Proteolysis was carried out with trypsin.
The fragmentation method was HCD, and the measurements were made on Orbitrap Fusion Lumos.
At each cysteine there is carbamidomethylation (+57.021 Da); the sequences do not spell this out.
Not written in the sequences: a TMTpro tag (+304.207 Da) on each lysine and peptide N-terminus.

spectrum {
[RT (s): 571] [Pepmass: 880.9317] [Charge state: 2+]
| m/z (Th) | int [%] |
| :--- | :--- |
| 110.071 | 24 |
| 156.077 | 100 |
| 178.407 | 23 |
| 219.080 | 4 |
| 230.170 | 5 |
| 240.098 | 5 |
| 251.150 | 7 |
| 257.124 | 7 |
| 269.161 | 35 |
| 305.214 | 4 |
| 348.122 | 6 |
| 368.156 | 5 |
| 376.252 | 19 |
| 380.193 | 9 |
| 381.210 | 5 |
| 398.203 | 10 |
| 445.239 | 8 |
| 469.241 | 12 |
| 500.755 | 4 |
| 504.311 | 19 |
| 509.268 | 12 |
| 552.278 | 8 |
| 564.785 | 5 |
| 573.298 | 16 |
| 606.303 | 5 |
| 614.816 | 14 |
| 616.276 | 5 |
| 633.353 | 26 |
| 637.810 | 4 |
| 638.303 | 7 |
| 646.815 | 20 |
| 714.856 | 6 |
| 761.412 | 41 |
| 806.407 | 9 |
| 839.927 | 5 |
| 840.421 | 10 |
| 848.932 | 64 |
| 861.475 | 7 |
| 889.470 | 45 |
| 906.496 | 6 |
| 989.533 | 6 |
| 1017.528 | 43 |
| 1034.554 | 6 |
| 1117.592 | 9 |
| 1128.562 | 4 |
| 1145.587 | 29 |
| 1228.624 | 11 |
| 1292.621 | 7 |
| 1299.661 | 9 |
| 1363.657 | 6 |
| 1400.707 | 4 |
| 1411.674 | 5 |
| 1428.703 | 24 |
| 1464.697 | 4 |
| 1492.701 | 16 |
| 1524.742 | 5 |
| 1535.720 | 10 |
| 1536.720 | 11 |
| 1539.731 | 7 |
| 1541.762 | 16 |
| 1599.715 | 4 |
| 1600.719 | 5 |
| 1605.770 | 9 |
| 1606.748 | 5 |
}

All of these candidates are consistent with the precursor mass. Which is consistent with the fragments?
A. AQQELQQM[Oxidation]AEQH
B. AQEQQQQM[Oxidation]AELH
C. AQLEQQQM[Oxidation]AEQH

B

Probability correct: 0.99
Peak identities:
Imm-H: 110.071
y(1): 156.077
int(M[Oxidation]A): 219.080
y(2)-H2O: 251.150
int(QQ): 257.124
y(2): 269.161
whole tag: 305.214
int(M[Oxidation]AE): 348.122
b(1): 376.252
y(3)-H2O: 380.193
y(3): 398.203
y(4): 469.241
b(2): 504.311
y(5)-CH4SO: 552.278
y(5): 616.276
b(3): 633.353
b(4): 761.412
precursor-CH4SO^2: 848.932
a(5): 861.475
b(5): 889.470
a(6): 989.533
b(6): 1017.528
a(7): 1117.592
b(7)-NH3: 1128.562
b(7): 1145.587
b(8)-CH4SO: 1228.624
b(8): 1292.621
b(9)-CH4SO: 1299.661
b(9): 1363.657
b(10)-CH4SO: 1428.703
b(10): 1492.701